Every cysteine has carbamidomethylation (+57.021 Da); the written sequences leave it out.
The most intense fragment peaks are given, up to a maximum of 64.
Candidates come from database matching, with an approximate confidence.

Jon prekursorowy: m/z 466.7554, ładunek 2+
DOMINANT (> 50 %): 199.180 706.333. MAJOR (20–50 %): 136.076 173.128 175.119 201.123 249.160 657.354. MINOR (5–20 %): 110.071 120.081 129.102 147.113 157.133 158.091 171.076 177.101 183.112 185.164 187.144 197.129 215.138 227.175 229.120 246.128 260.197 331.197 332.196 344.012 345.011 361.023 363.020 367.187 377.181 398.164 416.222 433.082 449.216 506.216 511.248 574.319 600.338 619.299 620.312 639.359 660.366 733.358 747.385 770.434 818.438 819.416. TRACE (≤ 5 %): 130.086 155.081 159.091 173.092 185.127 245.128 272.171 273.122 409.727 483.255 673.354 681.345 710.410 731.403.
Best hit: LLSLESDR
Confidence in the match: confident, 99%
Mods: none; Chemical formula: C39H69N11O15; Matched intensity: 35%; Organism: Bos taurus; Order not fixed by the main ion series: S6-D7
Fragment ions:
ion	m/z
y(1)-NH3	158.09
y(1)	175.12
a(2)	199.18
b(2)	227.18
y(2)-NH3	273.12
y(3)	377.18
y(4)	506.22
y(5)	619.30
y(6)	706.33
y(7)	819.42

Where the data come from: This sample is of Bos taurus origin. Conditions of this sample: strain: Holstein; material: rumen epithelium. Digestion protease: trypsin. The mass spectrometer used was Q Exactive HF, with HCD as the fragmentation method.